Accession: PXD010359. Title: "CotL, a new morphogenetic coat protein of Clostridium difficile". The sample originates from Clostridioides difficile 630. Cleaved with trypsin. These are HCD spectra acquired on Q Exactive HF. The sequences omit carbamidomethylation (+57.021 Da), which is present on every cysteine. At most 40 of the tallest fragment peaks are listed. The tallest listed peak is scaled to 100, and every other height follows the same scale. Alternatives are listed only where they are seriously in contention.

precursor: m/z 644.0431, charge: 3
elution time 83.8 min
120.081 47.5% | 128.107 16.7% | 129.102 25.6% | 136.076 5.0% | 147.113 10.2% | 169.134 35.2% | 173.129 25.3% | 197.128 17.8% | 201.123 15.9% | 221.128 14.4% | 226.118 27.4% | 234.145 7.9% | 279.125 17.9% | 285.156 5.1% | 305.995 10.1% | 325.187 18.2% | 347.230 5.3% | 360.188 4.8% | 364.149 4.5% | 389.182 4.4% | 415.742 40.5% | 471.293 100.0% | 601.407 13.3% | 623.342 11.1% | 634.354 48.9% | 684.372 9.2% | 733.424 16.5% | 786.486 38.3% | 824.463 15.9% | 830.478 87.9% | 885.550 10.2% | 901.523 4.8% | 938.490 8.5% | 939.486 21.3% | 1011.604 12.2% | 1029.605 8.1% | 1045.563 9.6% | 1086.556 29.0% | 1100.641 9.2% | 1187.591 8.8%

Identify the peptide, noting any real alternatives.
KILFVAGGVGSAPVYPQVK
Confidence in the match: 99%

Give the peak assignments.
120.081: immonium F | 129.102: y1-H2O | 136.076: immonium Y | 147.113: y1 | 169.134: b3-H2O(2+) | 197.128: PV internal | 226.118: PQ internal | 285.156: VAGG internal | 325.187: PQV internal | 360.188: PVY internal | 389.182: YPQ internal | 415.742: y7(2+) | 471.293: y4 | 601.407: b5 | 634.354: y5 | 684.372: PVYPQV internal | 733.424: y6 | 786.486: b8 | 830.478: y7 | 885.550: b9 | 901.523: y8 | 1011.604: b11-H2O | 1029.605: b11 | 1045.563: y10 | 1100.641: b12

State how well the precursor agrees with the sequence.
Computed m/z 644.0435, giving -0.7 ppm error.

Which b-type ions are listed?
b5, b8, b9, b11 and b12.